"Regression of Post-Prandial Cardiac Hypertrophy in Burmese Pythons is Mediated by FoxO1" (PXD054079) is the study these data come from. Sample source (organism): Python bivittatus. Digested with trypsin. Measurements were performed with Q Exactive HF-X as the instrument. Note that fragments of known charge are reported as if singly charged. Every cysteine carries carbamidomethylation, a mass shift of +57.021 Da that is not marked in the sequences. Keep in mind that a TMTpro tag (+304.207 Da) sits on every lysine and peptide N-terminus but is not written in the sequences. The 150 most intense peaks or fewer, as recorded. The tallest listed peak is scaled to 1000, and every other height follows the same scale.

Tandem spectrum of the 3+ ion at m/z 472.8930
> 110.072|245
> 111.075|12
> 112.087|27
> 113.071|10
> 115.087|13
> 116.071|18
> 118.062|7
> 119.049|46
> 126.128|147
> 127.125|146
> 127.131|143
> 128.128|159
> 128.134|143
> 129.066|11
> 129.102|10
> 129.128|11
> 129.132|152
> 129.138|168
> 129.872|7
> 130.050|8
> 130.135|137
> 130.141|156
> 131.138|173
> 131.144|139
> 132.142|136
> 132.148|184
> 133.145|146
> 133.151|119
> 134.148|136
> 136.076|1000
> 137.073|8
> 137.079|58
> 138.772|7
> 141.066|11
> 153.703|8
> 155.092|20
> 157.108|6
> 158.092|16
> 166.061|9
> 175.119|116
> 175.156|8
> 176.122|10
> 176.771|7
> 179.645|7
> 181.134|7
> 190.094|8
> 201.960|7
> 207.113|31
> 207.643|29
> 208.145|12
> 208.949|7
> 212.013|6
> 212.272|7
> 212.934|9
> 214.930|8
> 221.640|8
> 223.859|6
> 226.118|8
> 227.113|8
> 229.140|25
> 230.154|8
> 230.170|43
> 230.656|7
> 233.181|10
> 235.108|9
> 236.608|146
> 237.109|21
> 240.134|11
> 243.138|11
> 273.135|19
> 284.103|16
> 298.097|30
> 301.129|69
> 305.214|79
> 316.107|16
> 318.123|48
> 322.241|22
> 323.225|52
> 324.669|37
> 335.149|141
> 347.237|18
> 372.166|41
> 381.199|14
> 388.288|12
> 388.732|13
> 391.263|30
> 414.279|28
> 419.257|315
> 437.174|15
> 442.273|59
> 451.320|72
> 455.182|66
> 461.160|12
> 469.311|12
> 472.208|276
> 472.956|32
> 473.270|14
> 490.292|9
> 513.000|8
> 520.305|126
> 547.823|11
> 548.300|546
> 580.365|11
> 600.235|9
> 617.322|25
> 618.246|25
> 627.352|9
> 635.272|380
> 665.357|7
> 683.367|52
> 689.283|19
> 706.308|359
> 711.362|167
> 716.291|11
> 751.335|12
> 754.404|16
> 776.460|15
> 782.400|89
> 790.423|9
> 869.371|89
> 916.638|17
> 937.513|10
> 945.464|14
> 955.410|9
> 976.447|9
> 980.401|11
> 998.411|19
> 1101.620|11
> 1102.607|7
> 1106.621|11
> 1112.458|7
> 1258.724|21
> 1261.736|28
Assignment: NEYAYHCR
Assignment confidence: 99%
Not ruled out: nothing close
Mods: only the fixed ones | Formula: C55[13C]7H90N16[15N]2O18S | Theoretical neutral mass: 1415.6577 Da | Mass error: -0.4 ppm | Explained intensity: 83% | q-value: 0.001 | Protein: Sialidase-1 (NEU1, A0A9F5N2S6) | Position in protein: 275-282 | Precursor neutral mass: 1415.657 Da | Residues whose order the peaks leave open: none
Fragment annotation: immonium H at 110.072, immonium H isotope at 111.075, immonium R-NH3 at 112.087, reporter at 126.128, reporter at 127.125, reporter at 127.131, reporter at 128.128, reporter at 128.134, reporter at 129.128, reporter at 129.132, reporter at 129.138, reporter at 130.135, reporter at 130.141, reporter at 131.138, reporter at 131.144, reporter at 132.142, reporter at 132.148, reporter at 133.145, reporter at 133.151, reporter at 134.148, immonium Y at 136.076, immonium Y isotope at 137.079, y(1)-H2O at 157.108, y(1)-NH3 at 158.092, y(1) at 175.119, y(1) isotope at 176.122, internal-YA-CO at 207.113, internal-YA at 235.108, y(3)^2+ at 236.608, y(3)^2+ isotope at 237.109, internal-YH-CO at 273.135, internal-HC at 298.097, internal-YH at 301.129, whole tag at 305.214, y(2)-NH3 at 318.123, y(2) at 335.149, internal-AYH at 372.166, a(1) at 391.263, b(1) at 419.257, y(3)-NH3 at 455.182, internal-YHC at 461.160, a(2) at 520.305, b(2) at 548.300, y(4)-NH3 at 618.246, y(4) at 635.272, a(3) at 683.367, y(5)-NH3 at 689.283, y(5) at 706.308, b(3) at 711.362, a(4) at 754.404, b(4) at 782.400, y(6) at 869.371, b(5) at 945.464, y(7)-H2O at 980.401, y(7) at 998.411